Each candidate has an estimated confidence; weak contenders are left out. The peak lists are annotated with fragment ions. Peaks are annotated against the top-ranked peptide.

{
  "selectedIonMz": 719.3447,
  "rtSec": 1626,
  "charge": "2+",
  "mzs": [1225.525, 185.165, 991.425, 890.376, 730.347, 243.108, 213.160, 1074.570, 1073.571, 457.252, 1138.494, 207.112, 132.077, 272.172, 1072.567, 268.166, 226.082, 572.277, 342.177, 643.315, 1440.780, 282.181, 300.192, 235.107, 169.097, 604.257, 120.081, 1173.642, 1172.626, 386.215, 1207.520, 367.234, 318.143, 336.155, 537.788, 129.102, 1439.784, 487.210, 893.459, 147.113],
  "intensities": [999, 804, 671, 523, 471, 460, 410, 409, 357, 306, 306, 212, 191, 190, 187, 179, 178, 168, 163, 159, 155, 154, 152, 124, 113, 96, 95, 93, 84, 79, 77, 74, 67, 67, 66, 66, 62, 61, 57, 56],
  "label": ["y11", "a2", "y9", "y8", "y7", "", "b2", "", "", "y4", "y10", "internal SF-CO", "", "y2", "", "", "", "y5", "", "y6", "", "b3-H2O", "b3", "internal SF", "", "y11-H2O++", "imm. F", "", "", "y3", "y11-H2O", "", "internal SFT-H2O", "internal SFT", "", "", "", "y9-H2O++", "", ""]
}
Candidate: VISFTC(cam)SADANPR
Probability: 99%
PTMs: carbamidomethylation on C6
Chemical formula: C60H96N18O21S
Precursor mass error: +2.1 ppm
Matched intensity: 68%
Precursor neutral mass: 1436.675 Da

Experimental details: Peptides were generated by digestion with trypsin. Ions fragmented via HCD.